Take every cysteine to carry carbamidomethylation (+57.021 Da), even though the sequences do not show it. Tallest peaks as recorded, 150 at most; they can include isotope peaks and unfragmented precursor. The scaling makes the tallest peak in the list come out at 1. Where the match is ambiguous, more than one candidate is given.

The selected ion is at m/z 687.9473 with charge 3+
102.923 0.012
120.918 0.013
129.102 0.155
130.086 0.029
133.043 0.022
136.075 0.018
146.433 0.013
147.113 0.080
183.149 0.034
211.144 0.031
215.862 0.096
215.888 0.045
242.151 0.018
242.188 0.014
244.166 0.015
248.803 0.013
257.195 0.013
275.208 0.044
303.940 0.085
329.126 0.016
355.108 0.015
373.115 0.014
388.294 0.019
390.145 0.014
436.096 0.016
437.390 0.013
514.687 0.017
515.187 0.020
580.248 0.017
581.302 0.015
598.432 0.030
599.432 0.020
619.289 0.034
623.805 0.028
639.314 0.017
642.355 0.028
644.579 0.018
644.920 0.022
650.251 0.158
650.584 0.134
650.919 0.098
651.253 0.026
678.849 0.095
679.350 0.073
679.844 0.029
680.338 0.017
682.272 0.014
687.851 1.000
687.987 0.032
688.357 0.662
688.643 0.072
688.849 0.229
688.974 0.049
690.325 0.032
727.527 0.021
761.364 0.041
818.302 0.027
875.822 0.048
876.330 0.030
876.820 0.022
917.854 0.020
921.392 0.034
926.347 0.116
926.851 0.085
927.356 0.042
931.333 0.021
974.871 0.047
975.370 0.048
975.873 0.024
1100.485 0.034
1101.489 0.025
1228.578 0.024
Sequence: LPTDCCHEQCAAGCTGPK
P(correct): 0.99
Modified residues: only the fixed ones | Monoisotopic mass: 2060.8173 Da | Precursor mass error: +1.4 ppm | Intensity explained: 32% | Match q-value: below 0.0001 | Neutral mass: 2060.820 Da
Ion assignments: 147.113 y1, 244.166 y2, 619.289 y6, 690.325 y7, 761.364 y8, 921.392 y9, 818.302 y14²⁺, 875.822 y15²⁺, 926.347 y16²⁺, 974.871 y17²⁺, 650.251 y17³⁺, 211.144 b2, 129.102 y1-H2O, 130.086 y1-NH3, 183.149 a2, 682.272 prec-NH3³⁺, 390.145 int(AGCT), 436.096 int(DCC), 133.043 Imm-C(cam), 650.584 y17³⁺ M+1, 650.919 y17³⁺ M+2, 651.253 y17³⁺ M+3, 876.330 y15²⁺ M+1, 926.851 y16²⁺ M+1, 927.356 y16²⁺ M+2, 975.370 y17²⁺ M+1, 975.873 y17²⁺ M+2

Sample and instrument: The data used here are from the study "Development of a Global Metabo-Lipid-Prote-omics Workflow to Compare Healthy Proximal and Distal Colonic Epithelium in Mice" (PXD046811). Organism: Mus musculus. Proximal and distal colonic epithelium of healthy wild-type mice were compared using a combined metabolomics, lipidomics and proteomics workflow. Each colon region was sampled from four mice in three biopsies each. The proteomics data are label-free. Conditions of this sample: genotype: wild type; health: healthy. The protease here was trypsin. Spectra were recorded on Q Exactive HF-X using HCD fragmentation.